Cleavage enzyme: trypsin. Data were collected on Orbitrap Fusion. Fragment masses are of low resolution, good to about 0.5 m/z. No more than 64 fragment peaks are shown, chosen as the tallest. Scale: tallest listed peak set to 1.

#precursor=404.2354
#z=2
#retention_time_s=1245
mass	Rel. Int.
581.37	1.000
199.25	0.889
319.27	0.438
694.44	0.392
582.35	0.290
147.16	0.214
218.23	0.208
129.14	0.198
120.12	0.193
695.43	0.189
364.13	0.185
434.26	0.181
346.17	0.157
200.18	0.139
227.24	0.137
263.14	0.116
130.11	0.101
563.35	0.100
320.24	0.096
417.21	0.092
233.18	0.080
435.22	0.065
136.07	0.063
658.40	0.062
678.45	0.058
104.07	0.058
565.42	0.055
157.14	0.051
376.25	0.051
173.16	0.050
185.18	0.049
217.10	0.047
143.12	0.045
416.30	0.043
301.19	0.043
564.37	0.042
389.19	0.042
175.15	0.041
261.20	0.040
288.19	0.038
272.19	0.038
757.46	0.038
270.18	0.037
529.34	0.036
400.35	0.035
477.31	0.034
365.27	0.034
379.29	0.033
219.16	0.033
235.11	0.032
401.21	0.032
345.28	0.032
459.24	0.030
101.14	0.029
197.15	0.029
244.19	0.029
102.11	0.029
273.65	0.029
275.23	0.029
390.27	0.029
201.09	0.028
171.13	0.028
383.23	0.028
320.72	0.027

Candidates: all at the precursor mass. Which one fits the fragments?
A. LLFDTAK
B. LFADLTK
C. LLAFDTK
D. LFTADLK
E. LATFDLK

A, peptide LLFDTAK. How many b and y ions match? 7 for A, 3 for B, 4 for C, 3 for D and 4 for E.

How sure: high
Interpreted peaks:
147.16 y1
218.23 y2
319.27 y3
434.26 y4
581.37 y5
694.44 y6
227.24 b2
129.14 y1-H2O
416.30 y4-H2O
417.21 y4-NH3
563.35 y5-H2O
199.25 a2
346.17 a3
120.12 immonium F
435.22 y4 13C
582.35 y5 13C
695.43 y6 13C